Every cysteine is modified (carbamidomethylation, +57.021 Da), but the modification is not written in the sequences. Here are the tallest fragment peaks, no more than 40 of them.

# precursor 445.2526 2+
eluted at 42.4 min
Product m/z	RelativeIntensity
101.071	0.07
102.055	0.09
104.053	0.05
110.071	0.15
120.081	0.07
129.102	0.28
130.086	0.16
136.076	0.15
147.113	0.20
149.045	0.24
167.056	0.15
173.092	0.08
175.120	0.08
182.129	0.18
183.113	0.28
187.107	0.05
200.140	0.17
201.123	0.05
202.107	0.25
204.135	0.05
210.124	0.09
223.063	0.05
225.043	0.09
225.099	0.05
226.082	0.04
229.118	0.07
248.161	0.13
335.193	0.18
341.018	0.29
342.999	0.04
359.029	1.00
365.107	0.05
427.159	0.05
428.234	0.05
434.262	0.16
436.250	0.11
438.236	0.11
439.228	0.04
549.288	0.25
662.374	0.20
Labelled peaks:
mz,ion
129.102,y1-H2O
549.288,y5
147.113,y1
662.374,y6
335.193,y3
200.140,a2
130.086,y1-NH3
434.262,y4
248.161,y2
436.250,precursor-H2O++
438.236,b4-H2O
210.124,b2-H2O
101.071,a1
Peptide: QVIDVSTK
Confidence: 0.99
Mods: none; Error: -1.1 ppm; Backbone bonds with an ion: 6 of 7; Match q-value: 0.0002; Precursor neutral mass: 888.491 Da; Residues the ladder does not order: Q1-V2

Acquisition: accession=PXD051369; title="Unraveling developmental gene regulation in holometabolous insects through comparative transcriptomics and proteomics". Origin (species): Bombyx mori. Recorded for this sample: material: whole animal; time: egg, freshly laid (white); stage: egg. For digestion, trypsin was used. Instrument used: Orbitrap Exploris 480. Fragmentation used: HCD.